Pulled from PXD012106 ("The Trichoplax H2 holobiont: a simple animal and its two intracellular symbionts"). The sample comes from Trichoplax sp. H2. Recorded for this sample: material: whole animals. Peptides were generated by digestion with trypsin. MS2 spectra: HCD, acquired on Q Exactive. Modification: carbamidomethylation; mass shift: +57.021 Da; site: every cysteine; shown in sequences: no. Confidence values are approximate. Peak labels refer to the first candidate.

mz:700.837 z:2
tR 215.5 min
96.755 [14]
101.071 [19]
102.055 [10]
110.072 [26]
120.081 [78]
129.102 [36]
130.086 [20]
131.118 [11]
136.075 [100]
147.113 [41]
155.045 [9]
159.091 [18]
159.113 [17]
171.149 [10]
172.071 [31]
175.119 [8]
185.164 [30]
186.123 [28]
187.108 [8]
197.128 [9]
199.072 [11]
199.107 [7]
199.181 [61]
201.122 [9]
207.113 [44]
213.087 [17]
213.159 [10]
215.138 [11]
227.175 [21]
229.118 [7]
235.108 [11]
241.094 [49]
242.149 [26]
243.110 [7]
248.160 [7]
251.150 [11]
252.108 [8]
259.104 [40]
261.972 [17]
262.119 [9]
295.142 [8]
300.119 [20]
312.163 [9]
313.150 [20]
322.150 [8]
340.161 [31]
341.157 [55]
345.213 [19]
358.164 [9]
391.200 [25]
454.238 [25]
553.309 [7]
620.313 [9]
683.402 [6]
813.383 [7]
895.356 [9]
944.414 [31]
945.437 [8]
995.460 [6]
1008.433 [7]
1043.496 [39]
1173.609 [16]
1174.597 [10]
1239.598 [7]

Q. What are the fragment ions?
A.
y3 +HNA 341.157
y4 +L 454.238
y5 +V 553.309
y7 +ME 813.383
y8 +M 944.414
y9 +V 1043.496
b2 +GN 172.071
b3 +S 259.104
b2-NH3 155.045
b3-H2O 241.094
b4-H2O 340.161
immonium E 102.055
immonium H 110.072

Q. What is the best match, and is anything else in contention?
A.
  GNSVVMMEVLHNA, 99%

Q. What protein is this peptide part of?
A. Small nuclear ribonucleoprotein G (TRIADDRAFT_38015, B3S395, Trichoplax adhaerens), residues 64 to 76.

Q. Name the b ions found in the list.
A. b2 and b3.

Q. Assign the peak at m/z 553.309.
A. The ion at m/z 553.309 is y5, corresponding to the last 5 residues (VLHNA), charge 1+.